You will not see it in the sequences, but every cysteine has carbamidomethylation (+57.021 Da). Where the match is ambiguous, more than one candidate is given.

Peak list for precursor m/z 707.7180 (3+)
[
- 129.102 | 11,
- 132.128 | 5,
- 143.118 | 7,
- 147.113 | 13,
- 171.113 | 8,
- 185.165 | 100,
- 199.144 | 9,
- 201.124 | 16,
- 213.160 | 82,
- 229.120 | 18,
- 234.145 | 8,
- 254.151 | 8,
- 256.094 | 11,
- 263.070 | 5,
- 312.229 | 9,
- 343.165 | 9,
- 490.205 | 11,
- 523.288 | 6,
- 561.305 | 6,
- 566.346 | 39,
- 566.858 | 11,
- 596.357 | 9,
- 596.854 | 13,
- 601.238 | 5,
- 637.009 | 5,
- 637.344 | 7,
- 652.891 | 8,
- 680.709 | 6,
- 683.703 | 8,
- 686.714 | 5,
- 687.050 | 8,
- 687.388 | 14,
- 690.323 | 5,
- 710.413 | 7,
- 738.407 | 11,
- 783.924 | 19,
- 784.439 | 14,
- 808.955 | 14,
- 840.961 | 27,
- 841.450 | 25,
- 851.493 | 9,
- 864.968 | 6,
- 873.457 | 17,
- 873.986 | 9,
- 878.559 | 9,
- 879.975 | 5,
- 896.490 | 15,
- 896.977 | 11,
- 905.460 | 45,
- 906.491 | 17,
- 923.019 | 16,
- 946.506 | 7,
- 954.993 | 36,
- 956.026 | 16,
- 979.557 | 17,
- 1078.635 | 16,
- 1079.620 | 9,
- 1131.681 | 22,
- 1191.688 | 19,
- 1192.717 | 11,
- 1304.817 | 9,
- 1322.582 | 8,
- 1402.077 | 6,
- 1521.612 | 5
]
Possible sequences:
- LVVENM[Oxidation]DILVQIRSNFSK 0.90
Formula: C93H157N25O29S
Monoisotopic mass: 2120.1300 Da
Cleavages seen: 8 of 17
Protein: Nck-associated protein 1-like (NCKAP1L, P55160)
Species: Homo sapiens
Observed mass: 2120.132 Da
Residues whose order the peaks leave open: L1-V2, E4-N5, L9-F16
Ions assigned:
147.113	y1
234.145	y2
1191.688	y10
596.357	y10++
652.891	y11++
710.413	y12++
783.924	y13++
905.460	y15++
954.993	y16++
213.160	b2
312.229	b3
129.102	y1-H2O
185.165	a2
343.165	internal VEN
596.854	y10++ M+1

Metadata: The sample originates from Homo sapiens. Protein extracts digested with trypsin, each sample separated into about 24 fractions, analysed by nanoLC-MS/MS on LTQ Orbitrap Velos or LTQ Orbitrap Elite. The digest was prepared with trypsin. The peptide ions were fragmented by HCD.